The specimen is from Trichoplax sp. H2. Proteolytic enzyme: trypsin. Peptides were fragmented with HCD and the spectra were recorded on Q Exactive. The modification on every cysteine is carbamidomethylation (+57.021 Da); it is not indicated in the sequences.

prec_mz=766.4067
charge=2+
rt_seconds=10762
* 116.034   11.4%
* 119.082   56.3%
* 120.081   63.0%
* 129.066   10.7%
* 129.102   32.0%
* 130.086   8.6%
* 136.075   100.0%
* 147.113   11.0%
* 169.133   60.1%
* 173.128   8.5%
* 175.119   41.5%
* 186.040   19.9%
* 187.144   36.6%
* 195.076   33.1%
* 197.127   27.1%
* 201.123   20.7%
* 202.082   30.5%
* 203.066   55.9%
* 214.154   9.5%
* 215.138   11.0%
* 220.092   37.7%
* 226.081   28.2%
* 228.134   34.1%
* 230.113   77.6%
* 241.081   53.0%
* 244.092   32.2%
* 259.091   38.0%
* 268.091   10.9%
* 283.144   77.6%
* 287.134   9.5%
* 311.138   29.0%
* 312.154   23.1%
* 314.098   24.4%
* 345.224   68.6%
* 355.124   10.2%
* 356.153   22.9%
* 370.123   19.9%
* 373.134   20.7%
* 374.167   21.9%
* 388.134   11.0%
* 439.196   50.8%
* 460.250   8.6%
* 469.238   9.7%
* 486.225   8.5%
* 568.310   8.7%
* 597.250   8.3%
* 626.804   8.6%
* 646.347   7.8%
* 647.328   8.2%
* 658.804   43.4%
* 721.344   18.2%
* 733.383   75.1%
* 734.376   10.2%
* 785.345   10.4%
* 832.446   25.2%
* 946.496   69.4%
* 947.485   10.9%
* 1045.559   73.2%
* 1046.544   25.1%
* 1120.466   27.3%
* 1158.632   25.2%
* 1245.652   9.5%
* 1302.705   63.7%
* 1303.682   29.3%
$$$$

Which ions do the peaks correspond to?
- 175.119: y1
- 230.113: b2
- 287.134: b3
- 345.224: y3
- 356.153: b4-H2O
- 374.167: b4
- 460.250: y4
- 469.238: b5-H2O
- 568.310: b6-H2O
- 646.347: y6
- 733.383: y7
- 832.446: y8
- 946.496: y9
- 1045.559: y10
- 1158.632: y11
- 1302.705: y13

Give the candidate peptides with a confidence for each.
1. TQGSIVNVSSVN(deam)GLR (near certain)